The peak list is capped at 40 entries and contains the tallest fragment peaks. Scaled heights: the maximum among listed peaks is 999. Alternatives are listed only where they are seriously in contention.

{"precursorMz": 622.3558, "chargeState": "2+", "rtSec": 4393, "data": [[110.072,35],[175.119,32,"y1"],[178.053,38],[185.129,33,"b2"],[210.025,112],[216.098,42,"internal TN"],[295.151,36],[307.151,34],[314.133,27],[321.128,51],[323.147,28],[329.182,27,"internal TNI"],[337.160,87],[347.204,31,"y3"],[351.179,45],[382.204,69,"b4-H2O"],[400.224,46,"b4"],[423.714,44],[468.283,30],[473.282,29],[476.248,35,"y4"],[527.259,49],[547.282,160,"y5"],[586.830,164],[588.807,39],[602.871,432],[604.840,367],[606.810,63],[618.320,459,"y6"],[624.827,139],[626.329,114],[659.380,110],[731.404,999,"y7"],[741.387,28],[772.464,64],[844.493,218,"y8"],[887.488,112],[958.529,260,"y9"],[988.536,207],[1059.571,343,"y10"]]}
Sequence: LATNILAAEATR
Match probability: 99%
Runners-up: nothing close
Chemical formula: C53H94N16O18
Calculated monoisotopic mass: 1242.6932 Da
Intensity explained: 53%
Protein's organism: Chlamydomonas reinhardtii
Observed mass: 1242.697 Da

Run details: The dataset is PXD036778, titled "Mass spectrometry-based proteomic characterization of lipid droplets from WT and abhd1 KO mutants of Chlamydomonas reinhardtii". Sample from Chlamydomonas reinhardtii. Lipid droplets isolated by sucrose gradient flotation from French-press lysed N-starved cells, detergent and salt washed, trypsin digested, nanoLC-MS/MS on Q Exactive HF, label-free. Sample conditions: material: isolated lipid droplets; treatment: nitrogen starvation; genotype: abhd1-1 knockout. Digest: trypsin. The data come from Q Exactive HF.